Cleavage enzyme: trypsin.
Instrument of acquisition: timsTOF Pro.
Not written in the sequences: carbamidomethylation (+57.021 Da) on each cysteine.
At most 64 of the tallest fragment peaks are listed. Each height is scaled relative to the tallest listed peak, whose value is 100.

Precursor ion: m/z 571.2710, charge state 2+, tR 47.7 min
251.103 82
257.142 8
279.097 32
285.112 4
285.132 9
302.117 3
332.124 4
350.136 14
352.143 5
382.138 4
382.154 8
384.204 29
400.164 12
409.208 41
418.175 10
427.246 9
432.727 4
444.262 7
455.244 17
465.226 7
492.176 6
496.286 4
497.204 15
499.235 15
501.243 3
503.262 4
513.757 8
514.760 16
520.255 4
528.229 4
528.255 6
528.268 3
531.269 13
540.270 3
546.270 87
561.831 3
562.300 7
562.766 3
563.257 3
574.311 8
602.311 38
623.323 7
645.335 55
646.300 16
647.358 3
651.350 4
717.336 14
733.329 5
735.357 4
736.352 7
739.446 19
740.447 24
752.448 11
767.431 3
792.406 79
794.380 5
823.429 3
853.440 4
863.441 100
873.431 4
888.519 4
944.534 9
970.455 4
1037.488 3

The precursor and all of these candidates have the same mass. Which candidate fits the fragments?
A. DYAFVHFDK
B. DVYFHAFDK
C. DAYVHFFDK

The answer is DYAFVHFDK, option A. Matched b and y ions by option: 10 for A, 3 for B and 5 for C.

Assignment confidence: 99%
Peak annotations: 409.208 [y3] | 546.270 [y4] | 645.335 [y5] | 792.406 [y6] | 863.441 [y7] | 513.757 [y8++] | 279.097 [b2] | 350.136 [b3] | 497.204 [b4] | 733.329 [b6] | 528.255 [y4-H2O] | 332.124 [b3-H2O] | 251.103 [a2] | 257.142 [int(HF-CO)] | 285.132 [int(HF)] | 384.204 [int(FVH)] | 400.164 [int(HFD)] | 455.244 [int(AFVH)] | 531.269 [int(FVHF)]